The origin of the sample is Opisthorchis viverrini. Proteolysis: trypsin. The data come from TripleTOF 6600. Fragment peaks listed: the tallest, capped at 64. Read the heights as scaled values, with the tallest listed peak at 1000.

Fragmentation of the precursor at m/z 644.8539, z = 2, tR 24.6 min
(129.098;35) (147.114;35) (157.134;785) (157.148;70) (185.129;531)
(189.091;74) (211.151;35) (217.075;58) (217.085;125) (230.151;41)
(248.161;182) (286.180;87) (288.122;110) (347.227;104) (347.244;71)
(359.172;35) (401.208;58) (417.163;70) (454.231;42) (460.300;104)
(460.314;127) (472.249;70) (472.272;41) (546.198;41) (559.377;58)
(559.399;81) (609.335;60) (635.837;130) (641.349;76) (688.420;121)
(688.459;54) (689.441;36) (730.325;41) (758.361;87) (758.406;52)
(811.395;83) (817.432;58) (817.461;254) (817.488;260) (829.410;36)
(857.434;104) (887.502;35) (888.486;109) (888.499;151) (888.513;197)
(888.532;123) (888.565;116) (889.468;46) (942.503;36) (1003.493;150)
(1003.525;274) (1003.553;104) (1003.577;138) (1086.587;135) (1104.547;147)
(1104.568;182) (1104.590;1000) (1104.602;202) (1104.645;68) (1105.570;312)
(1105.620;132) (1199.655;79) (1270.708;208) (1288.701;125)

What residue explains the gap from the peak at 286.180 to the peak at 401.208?
The observed gap, 115.028, agrees with the residue mass of aspartate (D), 115.027.

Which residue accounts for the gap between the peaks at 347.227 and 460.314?
A gap of 113.087 fits leucine or isoleucine (L/I), residue mass 113.084.

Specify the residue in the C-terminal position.
The residue is lysine (K).

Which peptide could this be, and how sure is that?
AITDAEEVLVTK
Confidence in the match: 99%
Other possibilities: none in contention

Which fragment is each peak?
y1 (147.114) | a2 (157.134) | b2 (185.129) | y2-H2O (230.151) | y2 (248.161) | b3 (286.180) | y3 (347.227) | b4 (401.208) | TDAE internal (417.163) | b5-H2O (454.231) | y4 (460.314) | b5 (472.249) | y5 (559.377) | y11++ (609.335) | precursor-H2O++ (635.837) | y6 (688.420) | b7 (730.325) | b8-H2O (811.395) | y7 (817.461) | b8 (829.410) | y8 (888.499) | y9 (1003.525) | y10-H2O (1086.587) | y10 (1104.568) | y11-H2O (1199.655) | precursor (1288.701)

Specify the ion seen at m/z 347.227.
m/z 347.227 is identified as y3, representing the last 3 residues (VTK), charge 1+.

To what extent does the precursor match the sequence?
We calculate m/z 644.8534, so the error is +0.8 ppm.